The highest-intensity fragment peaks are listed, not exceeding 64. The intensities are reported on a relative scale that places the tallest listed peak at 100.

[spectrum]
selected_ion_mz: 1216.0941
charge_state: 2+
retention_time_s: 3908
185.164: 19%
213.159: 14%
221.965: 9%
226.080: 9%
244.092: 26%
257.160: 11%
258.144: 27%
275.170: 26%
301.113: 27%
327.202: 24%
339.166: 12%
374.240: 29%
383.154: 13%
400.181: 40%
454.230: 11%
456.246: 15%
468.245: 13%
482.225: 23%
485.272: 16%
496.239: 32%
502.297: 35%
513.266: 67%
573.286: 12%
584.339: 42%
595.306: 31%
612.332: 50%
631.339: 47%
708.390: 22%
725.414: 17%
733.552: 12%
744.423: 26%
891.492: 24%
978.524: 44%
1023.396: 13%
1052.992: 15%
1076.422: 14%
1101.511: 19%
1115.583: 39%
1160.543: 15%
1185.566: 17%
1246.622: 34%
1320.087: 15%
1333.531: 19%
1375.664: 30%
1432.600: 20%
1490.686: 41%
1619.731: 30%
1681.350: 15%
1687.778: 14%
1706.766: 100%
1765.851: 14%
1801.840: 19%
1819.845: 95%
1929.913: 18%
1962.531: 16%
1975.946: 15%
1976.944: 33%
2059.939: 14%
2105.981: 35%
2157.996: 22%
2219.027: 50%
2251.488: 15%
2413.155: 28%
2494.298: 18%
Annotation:
y2	275.170
y3	374.240
y4	502.297
y5	631.339
y6	744.423
y7	891.492
y8	978.524
y9	1115.583
y10	1246.622
y11	1375.664
y12	1490.686
y13	1619.731
y14	1706.766
y15	1819.845
y17	1975.946
y18²⁺	1052.992
y19	2219.027
b2	213.159
b3	327.202
b4	456.246
b5	513.266
b6	612.332
b7	725.414
b11	1185.566
y2-H2O	257.160
y2-NH3	258.144
y4-NH3	485.272
y15-H2O	1801.840
y19-NH3²⁺	1101.511
b5-NH3	496.239
b6-NH3	595.306
b7-NH3	708.390
a2	185.164
a6	584.339
NE-H2O internal	226.080
NE internal	244.092
NEG internal	301.113
VNEG internal	400.181
y17 isotope	1976.944
Best candidate: LVNEGVISEDEMHSFIEQVQK
Estimated probability: 99%
PTMs: none
Molecular formula: C105H167N27O37S
Calculated monoisotopic mass: 2430.1737 Da
Bond coverage: 18 of 20
Residues whose order the peaks leave open: L1-V2, Q20-K21

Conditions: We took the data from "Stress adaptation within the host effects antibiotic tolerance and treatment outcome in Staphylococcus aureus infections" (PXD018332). The sample was taken from Staphylococcus aureus. Sample details: extract: insoluble protein fraction, trypsin digest. Protein digestion was performed with trypsin. Spectrometer: Q Exactive.